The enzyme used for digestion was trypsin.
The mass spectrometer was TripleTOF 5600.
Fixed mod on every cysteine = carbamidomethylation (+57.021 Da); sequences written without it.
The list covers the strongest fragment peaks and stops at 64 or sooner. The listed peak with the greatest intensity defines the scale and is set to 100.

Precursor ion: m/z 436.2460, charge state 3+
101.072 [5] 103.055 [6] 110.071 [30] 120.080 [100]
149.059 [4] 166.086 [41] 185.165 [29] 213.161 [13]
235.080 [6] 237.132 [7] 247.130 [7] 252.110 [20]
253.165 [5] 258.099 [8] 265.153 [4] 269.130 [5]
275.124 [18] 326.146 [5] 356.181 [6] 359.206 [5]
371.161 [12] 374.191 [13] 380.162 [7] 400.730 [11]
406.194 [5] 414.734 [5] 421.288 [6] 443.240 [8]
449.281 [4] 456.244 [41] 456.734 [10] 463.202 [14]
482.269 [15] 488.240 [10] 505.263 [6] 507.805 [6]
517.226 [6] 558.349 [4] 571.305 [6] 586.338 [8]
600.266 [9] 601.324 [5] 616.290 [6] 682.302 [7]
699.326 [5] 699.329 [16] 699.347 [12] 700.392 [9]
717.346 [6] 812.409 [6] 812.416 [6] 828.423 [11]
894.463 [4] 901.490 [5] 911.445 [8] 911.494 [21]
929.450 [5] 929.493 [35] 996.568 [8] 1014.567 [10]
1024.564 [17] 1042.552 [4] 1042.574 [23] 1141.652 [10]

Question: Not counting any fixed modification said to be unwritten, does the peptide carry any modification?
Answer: None.

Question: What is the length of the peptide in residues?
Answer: 11 residues in total.

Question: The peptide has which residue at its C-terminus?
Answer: Phenylalanine, F.

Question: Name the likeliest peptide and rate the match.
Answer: VIVHHNQTIVF [99%]

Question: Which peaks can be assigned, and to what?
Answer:
101.072,imm Q
110.071,imm H
120.080,imm F
166.086,y1
185.165,a2
213.161,b2
237.132,int(VH)
247.130,int(HH-CO)
252.110,int(HN)
265.153,y2
275.124,int(HH)
374.191,int(VHH)
380.162,int(HNQ)
414.734,b7²⁺
421.288,a4
449.281,b4
456.244,b8-H2O²⁺
456.734,b8-NH3²⁺
488.240,int(VHHN)
517.226,int(HHNQ)
558.349,a5
586.338,b5
700.392,b6
828.423,b7
901.490,a8
911.494,b8-H2O
929.493,b8
1014.567,a9
1024.564,b9-H2O
1042.574,b9
1141.652,b10

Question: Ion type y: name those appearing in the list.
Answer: y1 and y2.

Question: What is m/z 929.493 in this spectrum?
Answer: It is b8 at m/z 929.493: the first 8 residues (VIVHHNQT), charge 1+.